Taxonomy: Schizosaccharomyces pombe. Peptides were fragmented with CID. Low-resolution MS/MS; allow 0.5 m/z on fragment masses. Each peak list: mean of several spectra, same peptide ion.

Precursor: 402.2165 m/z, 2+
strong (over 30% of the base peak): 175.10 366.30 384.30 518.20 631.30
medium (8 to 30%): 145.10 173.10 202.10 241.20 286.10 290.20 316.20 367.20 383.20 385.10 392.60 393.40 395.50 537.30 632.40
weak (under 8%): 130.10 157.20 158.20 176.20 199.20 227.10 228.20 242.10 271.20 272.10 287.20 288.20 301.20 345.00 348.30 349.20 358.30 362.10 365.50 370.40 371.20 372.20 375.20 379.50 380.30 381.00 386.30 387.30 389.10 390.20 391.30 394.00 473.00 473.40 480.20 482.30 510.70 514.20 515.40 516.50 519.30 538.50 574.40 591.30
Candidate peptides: {"TAIIDDR": 0.80, "another sequence or form": 0.20}
Fragment assignments: 145.10 -> a2 | 173.10 -> b2 | 175.10 -> y1 | 286.10 -> b3 | 290.20 -> y2 | 316.20 -> y5++ | 514.20 -> b5 | 518.20 -> y4 | 519.30 -> y4 iso1 | 631.30 -> y5 | 632.40 -> y5 iso1